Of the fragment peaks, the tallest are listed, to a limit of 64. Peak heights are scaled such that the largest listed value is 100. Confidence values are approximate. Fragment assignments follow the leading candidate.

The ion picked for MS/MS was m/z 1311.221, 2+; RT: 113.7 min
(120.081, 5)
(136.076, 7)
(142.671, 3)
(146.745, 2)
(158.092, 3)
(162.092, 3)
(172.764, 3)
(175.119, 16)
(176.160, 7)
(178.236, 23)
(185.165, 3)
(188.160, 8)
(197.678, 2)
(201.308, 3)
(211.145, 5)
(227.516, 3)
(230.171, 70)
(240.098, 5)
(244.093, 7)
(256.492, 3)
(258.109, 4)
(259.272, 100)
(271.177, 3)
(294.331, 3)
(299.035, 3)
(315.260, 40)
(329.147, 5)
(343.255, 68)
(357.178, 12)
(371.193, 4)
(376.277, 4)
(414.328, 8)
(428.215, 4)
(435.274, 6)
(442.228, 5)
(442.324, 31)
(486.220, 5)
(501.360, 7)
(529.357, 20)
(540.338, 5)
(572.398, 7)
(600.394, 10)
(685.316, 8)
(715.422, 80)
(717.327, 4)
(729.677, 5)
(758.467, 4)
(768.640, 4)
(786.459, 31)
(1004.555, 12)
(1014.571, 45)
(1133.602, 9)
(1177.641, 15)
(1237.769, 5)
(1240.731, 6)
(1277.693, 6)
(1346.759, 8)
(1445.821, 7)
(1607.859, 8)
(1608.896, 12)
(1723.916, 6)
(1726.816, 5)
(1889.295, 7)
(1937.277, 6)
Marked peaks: 175.119: y1, 435.274: y3, 1004.555: y8, 1133.602: y9, 343.255: b1, 442.324: b2, 529.357: b3, 600.394: b4, 715.422: b5, 786.459: b6, 1014.571: b8, 1177.641: b9, 158.092: y1-NH3, 271.177: y2-NH3, 315.260: a1, 414.328: a2, 501.360: a3, 572.398: a4, 758.467: a6, 240.098: internal EQ-H2O, 258.109: internal EQ, 329.147: internal EQA, 357.178: internal VEQ, 371.193: internal IQE, 428.215: internal VEQA, 442.228: internal EQAI, 120.081: imm(F), 136.076: imm(Y), 230.171: whole tag
Candidate peptides:
  [TMT6plex]-LVSADAIDYVLVEQAIQEFIR (prob. 0.99)
Chemical formula: C117[13C]4H194N27[15N]O36
Calculated mass: 2620.4315 Da
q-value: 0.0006
Neutral mass: 2620.427 Da
Order taken from the database: I7-D8, V10-V12, Q14-E18, F19-I20

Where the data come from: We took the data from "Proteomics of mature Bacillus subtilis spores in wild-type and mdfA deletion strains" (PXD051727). This sample is of Bacillus subtilis PY79 origin. Conditions of this sample: strain: PY79; material: mature spores; extract: high pH reversed-phase peptide fraction; fraction: 6. The proteins were cleaved with trypsin. Data were collected on Orbitrap Fusion.